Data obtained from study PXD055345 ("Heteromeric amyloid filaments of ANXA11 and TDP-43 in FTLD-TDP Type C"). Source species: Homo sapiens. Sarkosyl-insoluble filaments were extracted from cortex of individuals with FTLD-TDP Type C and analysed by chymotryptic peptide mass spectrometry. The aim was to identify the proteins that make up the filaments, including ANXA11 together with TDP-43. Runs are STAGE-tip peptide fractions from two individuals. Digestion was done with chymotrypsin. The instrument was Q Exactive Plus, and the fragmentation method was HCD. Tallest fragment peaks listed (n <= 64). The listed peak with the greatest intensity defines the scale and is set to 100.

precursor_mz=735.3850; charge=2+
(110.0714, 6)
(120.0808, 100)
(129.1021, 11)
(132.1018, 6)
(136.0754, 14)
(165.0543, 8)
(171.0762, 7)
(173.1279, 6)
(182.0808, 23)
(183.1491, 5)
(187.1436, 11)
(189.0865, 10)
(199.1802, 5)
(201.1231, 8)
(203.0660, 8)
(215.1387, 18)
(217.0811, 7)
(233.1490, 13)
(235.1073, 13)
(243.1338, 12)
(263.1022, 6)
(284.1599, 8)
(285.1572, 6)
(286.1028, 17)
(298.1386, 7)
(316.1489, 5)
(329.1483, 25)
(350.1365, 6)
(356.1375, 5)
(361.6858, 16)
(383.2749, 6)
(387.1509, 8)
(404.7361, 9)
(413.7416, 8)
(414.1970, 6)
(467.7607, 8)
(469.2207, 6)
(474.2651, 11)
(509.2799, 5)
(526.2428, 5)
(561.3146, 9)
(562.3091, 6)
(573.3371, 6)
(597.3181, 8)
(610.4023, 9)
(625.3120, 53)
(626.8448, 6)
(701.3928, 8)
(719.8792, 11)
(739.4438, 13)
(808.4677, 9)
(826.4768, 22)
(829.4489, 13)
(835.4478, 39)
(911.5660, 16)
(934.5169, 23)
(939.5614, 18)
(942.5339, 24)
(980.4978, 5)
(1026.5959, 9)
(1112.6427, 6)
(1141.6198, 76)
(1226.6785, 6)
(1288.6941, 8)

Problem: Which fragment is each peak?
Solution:
120.0808 → Imm-F
136.0754 → Imm-Y
173.1279 → internal SI-CO
182.0808 → y1
189.0865 → internal ES-CO
199.1802 → a2
201.1231 → internal SI
203.0660 → internal SD
217.0811 → internal ES
235.1073 → internal DF-CO
263.1022 → internal DF
298.1386 → internal ISD-H2O
316.1489 → internal ISD
329.1483 → y2
350.1365 → internal SDF
383.2749 → b3
404.7361 → b7-H2O++
413.7416 → b7++
562.3091 → b10-H2O++
610.4023 → b5
739.4438 → b6
808.4677 → b7-H2O
826.4768 → b7
911.5660 → a8
939.5614 → b8
1026.5959 → b9
1141.6198 → b10
1288.6941 → b11

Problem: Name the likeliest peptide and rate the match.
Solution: LLRVQESISDFY
Confidence: 99%

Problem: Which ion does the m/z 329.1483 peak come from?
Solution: It is y2 at m/z 329.1483: the last 2 residues (FY), charge 1+.

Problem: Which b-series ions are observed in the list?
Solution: b3, b5, b6, b7, b8, b9, b10 and b11.

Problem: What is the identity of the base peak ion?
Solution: m/z 120.0808 represents Imm-F, namely the immonium ion of phenylalanine.